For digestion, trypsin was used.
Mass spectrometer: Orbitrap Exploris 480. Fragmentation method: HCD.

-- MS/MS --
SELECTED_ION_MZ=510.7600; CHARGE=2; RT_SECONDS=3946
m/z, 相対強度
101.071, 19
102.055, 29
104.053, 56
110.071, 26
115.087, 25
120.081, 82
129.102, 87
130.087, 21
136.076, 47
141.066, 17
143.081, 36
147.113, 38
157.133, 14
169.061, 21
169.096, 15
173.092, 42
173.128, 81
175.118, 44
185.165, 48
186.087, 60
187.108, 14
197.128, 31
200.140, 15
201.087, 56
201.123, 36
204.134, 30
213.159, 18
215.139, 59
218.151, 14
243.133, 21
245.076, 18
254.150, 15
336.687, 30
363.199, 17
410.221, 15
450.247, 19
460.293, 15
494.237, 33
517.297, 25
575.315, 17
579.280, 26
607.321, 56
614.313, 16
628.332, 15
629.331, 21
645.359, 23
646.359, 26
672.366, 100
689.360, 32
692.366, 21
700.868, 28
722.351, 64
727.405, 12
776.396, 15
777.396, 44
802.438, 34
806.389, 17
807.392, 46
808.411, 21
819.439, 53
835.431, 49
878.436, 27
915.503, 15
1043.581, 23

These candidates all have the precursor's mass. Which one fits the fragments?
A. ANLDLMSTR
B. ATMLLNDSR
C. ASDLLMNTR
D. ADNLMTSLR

Candidate A.

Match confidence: 99%
Labelled peaks: 104.05 = immonium M | 169.06 = b2-17 | 175.12 = y1 | 186.09 = b2 | 363.20 = y3 | 494.24 = y4 | 607.32 = y5 | 722.35 = y6 | 835.43 = y7